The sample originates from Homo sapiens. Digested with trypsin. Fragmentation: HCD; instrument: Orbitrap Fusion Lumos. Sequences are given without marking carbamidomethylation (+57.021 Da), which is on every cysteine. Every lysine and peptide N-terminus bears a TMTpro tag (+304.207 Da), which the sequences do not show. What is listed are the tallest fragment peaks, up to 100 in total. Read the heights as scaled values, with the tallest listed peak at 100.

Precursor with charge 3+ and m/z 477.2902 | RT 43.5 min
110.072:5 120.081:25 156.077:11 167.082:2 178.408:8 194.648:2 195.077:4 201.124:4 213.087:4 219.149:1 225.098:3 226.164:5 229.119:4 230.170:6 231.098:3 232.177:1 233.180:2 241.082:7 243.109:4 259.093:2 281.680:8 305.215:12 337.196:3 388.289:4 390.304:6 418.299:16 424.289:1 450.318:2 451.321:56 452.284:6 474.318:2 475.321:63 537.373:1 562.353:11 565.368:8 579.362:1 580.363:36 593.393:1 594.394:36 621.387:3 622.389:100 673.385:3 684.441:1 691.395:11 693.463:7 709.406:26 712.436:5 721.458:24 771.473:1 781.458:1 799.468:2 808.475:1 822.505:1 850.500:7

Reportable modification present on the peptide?
No reportable modification.

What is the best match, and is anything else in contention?
IGFVEEK
Reliability: firm

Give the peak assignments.
622.389 [b(3)]; 475.321 [b(2)]; 451.321 [y(1)]; 594.394 [a(3)]; 580.363 [y(2)]; 709.406 [y(3)]; 120.081 [imm F]; 721.458 [b(4)]; 418.299 [b(1)]; 305.215 [cleaved tag]; 691.395 [y(3)-18]; 562.353 [y(2)-18]; 281.680 [y(2)-18(2+)]; 241.082 [internal EE-18]; 693.463 [a(4)]; 850.500 [b(5)]; 390.304 [a(1)]; 226.164 [y(1)(2+)]; 229.119 [internal VE]; 201.124 [internal VE-28]; 231.098 [internal EE-28]; 259.093 [internal EE]; 822.505 [a(5)]; 808.475 [y(4)]

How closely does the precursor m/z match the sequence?
Compared with the calculated m/z (477.2897), the error amounts to +1.0 ppm.

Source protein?
PDZ and LIM domain protein 5 (PDLIM5, Q96HC4), residues 456 to 462.

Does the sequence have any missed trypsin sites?
Missed sites: 0.